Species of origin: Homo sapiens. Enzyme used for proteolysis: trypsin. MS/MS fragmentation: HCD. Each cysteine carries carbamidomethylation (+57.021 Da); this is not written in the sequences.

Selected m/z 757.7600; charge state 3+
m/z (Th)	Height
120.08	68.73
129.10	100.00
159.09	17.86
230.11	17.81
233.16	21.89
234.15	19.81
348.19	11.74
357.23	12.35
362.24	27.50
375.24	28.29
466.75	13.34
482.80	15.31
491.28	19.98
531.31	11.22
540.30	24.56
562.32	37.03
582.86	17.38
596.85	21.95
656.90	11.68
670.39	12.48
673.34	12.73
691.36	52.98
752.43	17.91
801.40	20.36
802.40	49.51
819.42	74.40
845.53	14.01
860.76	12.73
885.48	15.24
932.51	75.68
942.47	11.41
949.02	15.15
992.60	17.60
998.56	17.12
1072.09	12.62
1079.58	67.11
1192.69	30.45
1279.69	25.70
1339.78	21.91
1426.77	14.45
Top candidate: KFVKTQLFSLFIQEAEKSK (confidence 0.99)
Modifications: none
Mass error: -4.1 ppm
Measured neutral mass: 2270.258 Da
Peaks accounted for:
* 120.08 = F immonium
* 129.10 = y1-H2O
* 230.11 = internal TQ
* 234.15 = y2
* 348.19 = internal LFS
* 357.23 = b3-H2O
* 362.24 = y3
* 375.24 = b3
* 466.75 = y8 2+
* 491.28 = y4
* 531.31 = b9-H2O 2+
* 540.30 = y9 2+
* 562.32 = y5
* 596.85 = b10 2+
* 670.39 = b11 2+
* 673.34 = y6-H2O
* 691.36 = y6
* 801.40 = y7-H2O
* 802.40 = y7-NH3
* 819.42 = y7
* 845.53 = b7
* 932.51 = y8
* 949.02 = y16 2+
* 992.60 = b8
* 998.56 = y17 2+
* 1072.09 = y18 2+
* 1079.58 = y9
* 1192.69 = b10
* 1279.69 = y11
* 1339.78 = b11
* 1426.77 = y12